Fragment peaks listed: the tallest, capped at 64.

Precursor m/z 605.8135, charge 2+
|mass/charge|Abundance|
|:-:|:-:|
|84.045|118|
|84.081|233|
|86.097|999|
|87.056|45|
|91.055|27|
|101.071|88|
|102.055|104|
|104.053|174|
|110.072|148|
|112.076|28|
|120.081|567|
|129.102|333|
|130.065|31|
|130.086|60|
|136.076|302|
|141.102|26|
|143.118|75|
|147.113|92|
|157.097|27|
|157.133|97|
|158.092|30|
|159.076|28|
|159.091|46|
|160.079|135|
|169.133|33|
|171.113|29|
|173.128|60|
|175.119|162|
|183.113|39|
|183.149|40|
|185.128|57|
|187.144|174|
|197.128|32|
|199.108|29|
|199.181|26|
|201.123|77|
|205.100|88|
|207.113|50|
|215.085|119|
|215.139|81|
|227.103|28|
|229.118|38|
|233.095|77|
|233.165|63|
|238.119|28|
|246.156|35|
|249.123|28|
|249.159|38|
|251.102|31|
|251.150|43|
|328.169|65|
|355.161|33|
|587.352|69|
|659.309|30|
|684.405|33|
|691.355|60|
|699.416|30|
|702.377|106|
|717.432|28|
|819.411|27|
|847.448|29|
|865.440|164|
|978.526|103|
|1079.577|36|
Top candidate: MTLYDELVAR
Probability correct: 0.99
Monoisotopic mass: 1209.6064 Da
Mass error: +5.0 ppm
Share of listed intensity explained: 51%
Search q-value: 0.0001
Taxon: Roseburia intestinalis
Annotated peaks:
mz,ion
84.045,imm. E-18
86.097,imm. L/I
102.055,imm. E
104.053,imm. M
136.076,imm. Y
143.118,int(VA-28)
158.092,y1-17
171.113,int(VA)
175.119,y1
187.144,int(TL-28)
197.128,int(TL-18)
205.100,a2
215.085,b2-18
215.139,int(TL)
233.095,b2
246.156,y2
328.169,b3-18
587.352,y5
702.377,y6
865.440,y7
978.526,y8
1079.577,y9

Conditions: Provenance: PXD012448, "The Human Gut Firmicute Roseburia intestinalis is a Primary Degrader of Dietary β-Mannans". Species of origin: Roseburia intestinalis L1-82. Peptides were generated by digestion with trypsin. Instrument and fragmentation method: Q Exactive, HCD.